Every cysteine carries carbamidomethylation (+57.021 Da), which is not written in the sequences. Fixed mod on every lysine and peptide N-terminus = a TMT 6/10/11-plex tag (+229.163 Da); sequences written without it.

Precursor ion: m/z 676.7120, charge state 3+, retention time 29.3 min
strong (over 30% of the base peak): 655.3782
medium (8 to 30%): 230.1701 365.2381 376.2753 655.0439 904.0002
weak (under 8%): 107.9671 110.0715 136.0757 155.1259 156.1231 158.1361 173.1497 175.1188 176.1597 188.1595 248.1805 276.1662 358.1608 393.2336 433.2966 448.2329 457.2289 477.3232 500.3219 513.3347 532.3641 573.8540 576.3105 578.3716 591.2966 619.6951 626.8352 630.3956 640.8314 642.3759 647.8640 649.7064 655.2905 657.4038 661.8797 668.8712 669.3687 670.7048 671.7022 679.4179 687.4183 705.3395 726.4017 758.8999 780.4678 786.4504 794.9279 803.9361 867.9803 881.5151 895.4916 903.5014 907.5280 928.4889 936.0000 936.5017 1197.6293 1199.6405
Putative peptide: YM[Oxidation]DNIFKEHK (0.99)
Modifications: oxidation on M2
Molecular formula: C84[13C]12H149N18[15N]3O24S
Matched intensity: 58%
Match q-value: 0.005
Protein: Hemocyanin subunit 1 (A0A8K1X2Y2)
Position in protein: 384-393
Order not shown by the fragments: M2-D3
Matched peaks: {"655.38": "p-CH4SO+++", "230.17": "tag ion", "365.24": "a1+", "376.28": "y1+", "687.42": "y7++", "513.33": "y2+", "591.30": "b3-CH4SO+", "393.23": "b1+", "110.07": "imm H", "642.38": "y3+", "705.34": "b4-CH4SO+", "670.70": "p-H2O+++", "655.29": "b3+", "500.32": "y4++", "573.85": "y5++", "136.08": "imm Y", "630.40": "y6++"}

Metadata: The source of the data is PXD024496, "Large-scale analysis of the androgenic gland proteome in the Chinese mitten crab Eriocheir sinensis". The sample was sourced from Eriocheir sinensis. Sample conditions: material: androgenic gland. The protein sample was treated with trypsin for digestion. Instrument = Q Exactive HF; fragmentation = HCD.